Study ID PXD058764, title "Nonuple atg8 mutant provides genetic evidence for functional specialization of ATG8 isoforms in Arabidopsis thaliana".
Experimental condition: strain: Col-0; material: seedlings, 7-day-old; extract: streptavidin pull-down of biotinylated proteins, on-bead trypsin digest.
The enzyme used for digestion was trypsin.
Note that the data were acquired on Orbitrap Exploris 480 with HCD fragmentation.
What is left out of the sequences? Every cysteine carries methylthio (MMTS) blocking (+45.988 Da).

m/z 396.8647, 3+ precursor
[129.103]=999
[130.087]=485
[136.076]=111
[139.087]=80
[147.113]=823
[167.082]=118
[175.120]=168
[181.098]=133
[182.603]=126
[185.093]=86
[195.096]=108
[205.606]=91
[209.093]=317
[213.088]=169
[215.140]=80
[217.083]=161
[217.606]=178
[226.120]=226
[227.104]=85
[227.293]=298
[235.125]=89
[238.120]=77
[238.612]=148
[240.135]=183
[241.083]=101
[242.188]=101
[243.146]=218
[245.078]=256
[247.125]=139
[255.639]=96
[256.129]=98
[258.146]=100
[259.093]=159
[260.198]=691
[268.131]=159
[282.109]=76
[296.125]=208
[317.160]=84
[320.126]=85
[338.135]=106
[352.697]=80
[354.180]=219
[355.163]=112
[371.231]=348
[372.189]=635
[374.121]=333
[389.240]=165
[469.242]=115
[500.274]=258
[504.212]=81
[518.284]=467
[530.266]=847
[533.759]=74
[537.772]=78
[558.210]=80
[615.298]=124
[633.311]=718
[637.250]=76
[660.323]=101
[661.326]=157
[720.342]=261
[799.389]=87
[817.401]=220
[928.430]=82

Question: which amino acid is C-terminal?
It is lysine (K).

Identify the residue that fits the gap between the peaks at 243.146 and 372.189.
Peak-to-peak difference 129.043; matches glutamate (E), residue mass 129.043.

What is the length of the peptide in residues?
The peptide is 10 residues long.

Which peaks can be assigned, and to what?
ion	m/z
y1 +K	147.113
y2 +L	260.198
y3 +E	389.240
y4 +E	518.284
y5 +D	633.311
y5^2	317.160
y6 +S	720.342
y7 +P	817.401
y9^2 +KE	537.772
b2 +NK	243.146
b3 +E	372.189
b4 +P	469.242
b4^2	235.125
y1-18	129.103
y1-17	130.087
y2-18	242.188
y3-18	371.231
y4-18	500.274
y5-18	615.298
y7-18	799.389
y8-18	928.430
b2-17	226.120
b3-18	354.180
b3-17	355.163
int. PS-18	167.082
int. PS	185.093
int. EP-18	209.093
int. DE-28	217.083
int. EP	227.104
int. KE-18	240.135
int. EE-18	241.083
int. DE	245.078
int. KE	258.146
int. EE	259.093
int. DEE	374.121
int. PSDEE	558.210

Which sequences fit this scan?
NKEPSDEELK (0.99)

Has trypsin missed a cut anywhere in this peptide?
1 (after K2).

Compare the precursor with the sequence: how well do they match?
Referenced to the computed m/z of 396.8629, the error is +4.4 ppm.

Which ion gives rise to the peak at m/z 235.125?
For m/z 235.125, the assignment is b4^2: the first 4 residues (NKEP), charge 2+.

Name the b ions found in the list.
b2, b3 and b4.